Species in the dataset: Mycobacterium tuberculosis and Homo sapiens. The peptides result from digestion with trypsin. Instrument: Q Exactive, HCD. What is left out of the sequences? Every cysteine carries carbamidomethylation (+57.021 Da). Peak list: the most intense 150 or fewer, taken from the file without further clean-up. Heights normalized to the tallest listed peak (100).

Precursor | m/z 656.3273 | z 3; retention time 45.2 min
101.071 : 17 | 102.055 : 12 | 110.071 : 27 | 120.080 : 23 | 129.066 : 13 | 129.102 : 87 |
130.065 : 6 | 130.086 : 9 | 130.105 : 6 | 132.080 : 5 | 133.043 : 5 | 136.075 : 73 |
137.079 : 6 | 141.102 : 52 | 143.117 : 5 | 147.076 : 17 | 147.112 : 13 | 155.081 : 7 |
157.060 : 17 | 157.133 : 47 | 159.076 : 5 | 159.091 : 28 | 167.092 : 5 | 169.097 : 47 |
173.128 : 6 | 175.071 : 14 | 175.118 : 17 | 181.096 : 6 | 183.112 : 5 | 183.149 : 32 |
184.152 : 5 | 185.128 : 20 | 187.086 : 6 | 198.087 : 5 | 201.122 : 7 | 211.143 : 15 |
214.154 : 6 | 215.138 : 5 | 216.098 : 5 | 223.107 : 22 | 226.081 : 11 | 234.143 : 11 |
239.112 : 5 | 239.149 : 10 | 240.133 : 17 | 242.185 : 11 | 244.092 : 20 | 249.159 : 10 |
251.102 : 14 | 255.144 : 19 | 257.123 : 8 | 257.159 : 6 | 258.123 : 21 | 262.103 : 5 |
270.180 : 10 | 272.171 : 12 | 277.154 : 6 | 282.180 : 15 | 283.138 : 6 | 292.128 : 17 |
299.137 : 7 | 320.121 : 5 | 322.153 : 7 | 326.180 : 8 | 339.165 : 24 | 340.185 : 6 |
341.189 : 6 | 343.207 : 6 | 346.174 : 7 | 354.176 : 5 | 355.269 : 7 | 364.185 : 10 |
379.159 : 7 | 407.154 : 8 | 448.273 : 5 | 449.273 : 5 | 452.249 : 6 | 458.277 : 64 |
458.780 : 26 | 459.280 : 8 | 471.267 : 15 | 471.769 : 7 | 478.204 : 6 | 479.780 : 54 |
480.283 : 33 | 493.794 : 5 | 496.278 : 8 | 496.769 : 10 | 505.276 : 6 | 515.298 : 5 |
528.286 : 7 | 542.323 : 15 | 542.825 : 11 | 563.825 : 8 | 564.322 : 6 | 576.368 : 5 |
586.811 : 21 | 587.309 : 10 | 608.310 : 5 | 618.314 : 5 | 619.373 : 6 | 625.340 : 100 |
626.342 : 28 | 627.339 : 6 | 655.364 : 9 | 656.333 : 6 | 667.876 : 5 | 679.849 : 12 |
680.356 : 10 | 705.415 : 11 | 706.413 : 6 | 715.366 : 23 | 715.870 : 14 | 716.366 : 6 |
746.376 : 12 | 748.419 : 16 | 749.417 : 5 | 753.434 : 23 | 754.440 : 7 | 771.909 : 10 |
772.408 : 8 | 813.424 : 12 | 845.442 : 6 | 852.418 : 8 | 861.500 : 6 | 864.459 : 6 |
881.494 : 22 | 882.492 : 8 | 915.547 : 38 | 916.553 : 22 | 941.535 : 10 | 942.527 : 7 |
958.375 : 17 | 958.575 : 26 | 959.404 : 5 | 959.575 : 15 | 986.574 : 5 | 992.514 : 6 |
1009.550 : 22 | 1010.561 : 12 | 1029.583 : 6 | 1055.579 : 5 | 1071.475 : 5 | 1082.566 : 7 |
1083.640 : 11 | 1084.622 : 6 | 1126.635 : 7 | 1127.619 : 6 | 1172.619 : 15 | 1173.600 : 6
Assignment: SSSYLAWYQQKPGQAPR
Assignment confidence: confident
Modifications: none | Chemical formula: C89H131N25O26 | Calculated mass: 1965.9697 Da | Mass error: -4.9 ppm | Bond coverage: 15 of 16 | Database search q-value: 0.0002 | Protein: Immunoglobulin kappa variable 3-20 (IGKV3-20, P01619) | Organism: Homo sapiens | Observed mass: 1965.960 Da | Termini: one end was not made by the enzyme | Residues whose order the peaks leave open: none
Annotation: 101.071 imm Q, 136.075 imm Y, 137.079 imm Y M+1, 147.076 a2, 157.060 b2-H2O, 159.091 imm W, 175.071 b2, 175.118 y1, 244.092 b3-H2O, 255.144 y2-NH3, 257.123 internal GQA, 262.103 b3, 272.171 y2, 283.138 internal PGQ, 326.180 y3-NH3, 343.207 y3, 346.174 internal SYL-H2O, 354.176 internal PGQA, 364.185 internal SYL, 407.154 b4-H2O, 471.267 y4, 478.204 internal WYQ, 496.769 y9-NH3^2, 505.276 y9^2, 528.286 y5, 586.811 y10^2, 587.309 y10^2 M+1, 608.310 y6-NH3, 625.340 y6, 626.342 y6 M+1, 679.849 y11^2, 680.356 y11^2 M+1, 715.366 y12^2, 715.870 y12^2 M+1, 716.366 y12^2 M+2, 753.434 y7, 754.440 y7 M+1, 771.909 y13^2, 772.408 y13^2 M+1, 864.459 y8-NH3, 881.494 y8, 882.492 y8 M+1, 992.514 y9-NH3, 1009.550 y9, 1010.561 y9 M+1, 1172.619 y10